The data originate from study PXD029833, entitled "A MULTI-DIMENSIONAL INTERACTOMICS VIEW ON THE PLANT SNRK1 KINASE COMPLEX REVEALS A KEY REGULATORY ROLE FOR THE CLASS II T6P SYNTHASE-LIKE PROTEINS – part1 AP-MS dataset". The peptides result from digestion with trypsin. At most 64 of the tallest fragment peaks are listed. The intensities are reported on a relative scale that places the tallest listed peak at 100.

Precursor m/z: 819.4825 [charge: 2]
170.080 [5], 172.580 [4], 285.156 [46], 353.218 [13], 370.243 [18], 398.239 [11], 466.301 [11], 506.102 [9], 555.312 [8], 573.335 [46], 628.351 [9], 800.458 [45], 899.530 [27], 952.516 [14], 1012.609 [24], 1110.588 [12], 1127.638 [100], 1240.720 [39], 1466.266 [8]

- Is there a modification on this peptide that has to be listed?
  No.

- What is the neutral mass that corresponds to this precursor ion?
  Neutral mass: 1636.950 Da; formula: (m/z − 1.00728) × 2.

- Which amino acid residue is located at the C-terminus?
  Arginine, R.

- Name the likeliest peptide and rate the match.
  LGNLIDLVNLPSTLR - 0.99

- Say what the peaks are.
  * 285.156 = b3
* 370.243 = a4
* 398.239 = b4
* 555.312 = y10-H2O²⁺
* 573.335 = y5
* 800.458 = y7
* 899.530 = y8
* 1012.609 = y9
* 1127.638 = y10
* 1240.720 = y11

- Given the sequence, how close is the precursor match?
  The deviation from the calculated m/z of 819.4829 is -0.5 ppm.